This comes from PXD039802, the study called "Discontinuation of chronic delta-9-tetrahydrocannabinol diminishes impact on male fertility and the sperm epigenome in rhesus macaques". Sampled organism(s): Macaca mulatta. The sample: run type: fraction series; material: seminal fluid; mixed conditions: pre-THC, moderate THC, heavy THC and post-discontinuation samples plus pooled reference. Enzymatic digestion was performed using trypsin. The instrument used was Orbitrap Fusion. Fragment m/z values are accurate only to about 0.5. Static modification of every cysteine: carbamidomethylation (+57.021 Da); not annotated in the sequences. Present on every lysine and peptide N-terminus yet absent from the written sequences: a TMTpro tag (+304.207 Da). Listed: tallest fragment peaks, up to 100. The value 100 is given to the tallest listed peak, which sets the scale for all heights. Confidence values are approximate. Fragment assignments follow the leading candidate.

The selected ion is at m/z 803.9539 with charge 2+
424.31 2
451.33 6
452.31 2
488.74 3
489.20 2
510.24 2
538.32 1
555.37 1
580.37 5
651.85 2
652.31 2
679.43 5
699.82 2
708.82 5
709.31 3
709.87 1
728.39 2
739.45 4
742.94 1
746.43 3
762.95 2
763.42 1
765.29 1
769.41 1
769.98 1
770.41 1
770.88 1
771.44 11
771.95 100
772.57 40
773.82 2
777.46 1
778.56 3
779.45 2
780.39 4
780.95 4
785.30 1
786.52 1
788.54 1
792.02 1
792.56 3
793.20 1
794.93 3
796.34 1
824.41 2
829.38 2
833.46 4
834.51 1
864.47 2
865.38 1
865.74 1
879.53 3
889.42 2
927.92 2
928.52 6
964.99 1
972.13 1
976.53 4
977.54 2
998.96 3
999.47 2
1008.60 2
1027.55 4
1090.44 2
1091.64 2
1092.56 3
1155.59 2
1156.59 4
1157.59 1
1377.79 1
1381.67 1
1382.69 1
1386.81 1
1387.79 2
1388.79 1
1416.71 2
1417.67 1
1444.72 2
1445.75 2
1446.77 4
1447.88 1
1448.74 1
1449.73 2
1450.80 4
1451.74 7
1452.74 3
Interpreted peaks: y1 +K 451.33; y2 +E 580.37; y3 +V 679.43; y4 +V 778.56; y5 +T 879.53; y7 +M[+15.9949]E 1155.59; b1 +F 452.31; b3 +M[+15.9949]E 728.39; b4 +T 829.38; b5 +V 928.52; b6 +V 1027.55; b7 +E 1156.59; parent-H2O 2+ 794.93; y4 isotope 779.45; b7 isotope 1157.59
Hits:
* FM[+15.9949]ETVVEK | 90%
PTMs: oxidation on M2
Elemental formula: C60[13C]14H121N11[15N]4O21S
Calculated monoisotopic mass: 1605.8933 Da
Protein match: Clusterin (CLU, A0A5F7ZJ02)
Position in protein: 470-477
Precursor neutral mass: 1605.893 Da
Stretches of unproven order: M2-E3